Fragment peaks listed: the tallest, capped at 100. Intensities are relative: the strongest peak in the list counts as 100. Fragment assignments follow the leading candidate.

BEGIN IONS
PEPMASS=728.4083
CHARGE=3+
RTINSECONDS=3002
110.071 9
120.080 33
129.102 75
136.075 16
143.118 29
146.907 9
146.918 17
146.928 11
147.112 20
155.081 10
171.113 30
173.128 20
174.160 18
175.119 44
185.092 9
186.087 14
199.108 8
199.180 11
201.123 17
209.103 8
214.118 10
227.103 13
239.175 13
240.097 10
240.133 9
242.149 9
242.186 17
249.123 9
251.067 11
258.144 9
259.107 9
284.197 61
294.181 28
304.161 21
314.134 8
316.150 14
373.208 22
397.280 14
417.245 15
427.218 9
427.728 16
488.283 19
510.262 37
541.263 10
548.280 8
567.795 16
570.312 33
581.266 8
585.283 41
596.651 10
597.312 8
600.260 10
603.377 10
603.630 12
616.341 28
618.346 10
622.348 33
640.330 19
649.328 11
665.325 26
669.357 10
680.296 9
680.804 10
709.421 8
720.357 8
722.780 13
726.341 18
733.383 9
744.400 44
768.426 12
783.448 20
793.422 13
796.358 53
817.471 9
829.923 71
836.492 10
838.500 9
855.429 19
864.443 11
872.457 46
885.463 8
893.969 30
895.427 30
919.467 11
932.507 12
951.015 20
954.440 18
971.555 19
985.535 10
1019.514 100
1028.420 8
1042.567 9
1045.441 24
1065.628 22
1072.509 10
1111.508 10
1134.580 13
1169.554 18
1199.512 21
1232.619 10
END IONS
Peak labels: y1 at 147.112, y2 at 294.181, y4^2 at 240.133, y6 at 665.325, y7 at 793.422, y9 at 1019.514, y9^2 at 510.262, y11 at 1232.619, y15^2 at 829.923, y16^2 at 893.969, b2 at 171.113, b3 at 284.197, b4 at 397.280, b8 at 838.500, b10 at 1065.628, y1-H2O at 129.102, y16-NH3^2 at 885.463, a2 at 143.118, internal PSE at 314.134, internal PSEL at 427.218, internal PSELN at 541.263, internal PSELNV at 640.330, Imm-F at 120.080
Putative peptide: AVILKPSELNVPEKGQ(+0.98)QGFK
Certainty: 65%
Other candidates: AVILKPSELNVPEKGQQ(+0.98)GFK - 30%
Same sequence; the site is what is uncertain.
Neutral mass: 2182.203 Da

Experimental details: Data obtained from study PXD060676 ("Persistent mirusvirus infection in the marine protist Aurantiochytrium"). Recorded for this sample: organism: Aurantiochytrium limacinum; strain: ATCC MYA-1381. Digestion protease: trypsin. These are HCD spectra acquired on Orbitrap Fusion Lumos.